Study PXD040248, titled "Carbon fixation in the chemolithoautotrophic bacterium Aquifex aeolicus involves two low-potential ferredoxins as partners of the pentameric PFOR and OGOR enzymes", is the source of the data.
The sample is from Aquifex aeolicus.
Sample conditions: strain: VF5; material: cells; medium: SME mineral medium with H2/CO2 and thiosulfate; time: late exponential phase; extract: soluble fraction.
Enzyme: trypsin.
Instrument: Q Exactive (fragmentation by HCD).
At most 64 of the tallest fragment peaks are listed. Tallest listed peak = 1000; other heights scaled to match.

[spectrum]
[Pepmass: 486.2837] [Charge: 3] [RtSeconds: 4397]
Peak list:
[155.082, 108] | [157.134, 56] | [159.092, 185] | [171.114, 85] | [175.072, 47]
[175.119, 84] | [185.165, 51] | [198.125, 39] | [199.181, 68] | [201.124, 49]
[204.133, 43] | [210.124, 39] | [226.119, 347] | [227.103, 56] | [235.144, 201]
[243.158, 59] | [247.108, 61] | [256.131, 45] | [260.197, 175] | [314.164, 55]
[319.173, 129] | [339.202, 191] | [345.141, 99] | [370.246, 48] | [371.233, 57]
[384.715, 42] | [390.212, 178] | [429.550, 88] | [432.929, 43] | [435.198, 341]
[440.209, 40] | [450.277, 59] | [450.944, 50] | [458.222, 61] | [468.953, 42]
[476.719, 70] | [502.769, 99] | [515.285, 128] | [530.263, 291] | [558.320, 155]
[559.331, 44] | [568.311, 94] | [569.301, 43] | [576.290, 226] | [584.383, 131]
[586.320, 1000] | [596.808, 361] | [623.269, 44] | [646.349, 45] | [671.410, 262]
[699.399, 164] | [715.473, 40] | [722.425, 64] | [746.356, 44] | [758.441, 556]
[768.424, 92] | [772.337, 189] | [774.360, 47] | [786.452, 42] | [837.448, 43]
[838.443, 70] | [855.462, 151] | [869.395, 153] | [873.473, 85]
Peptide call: KLSEGAISSVPQLK [99%]
Elemental formula: C64H113N17O21; Precursor error: -0.3 ppm; Matched intensity: 41%; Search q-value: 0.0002; Protein: FAD dependent oxidoreductase domain-containing protein (aq_707, O66924); Protein positions: 268-281; Protein's organism: Aquifex aeolicus; Measured neutral mass: 1455.829 Da; Residues whose order the peaks leave open: K1-G5, P11-Q12, L13-K14
Marked peaks: 586.32 [b6], 758.44 [y7], 671.41 [y6], 339.20 [int. PQL], 260.20 [y2], 699.40 [b7], 855.46 [b9-18], 584.38 [y5], 515.29 [b5], 345.14 [int. SEGA], 568.31 [b6-18], 768.42 [b8-18], 873.47 [b9], 243.16 [y4^2+], 371.23 [y3-17], 370.25 [y3-18], 384.72 [b8-18^2+]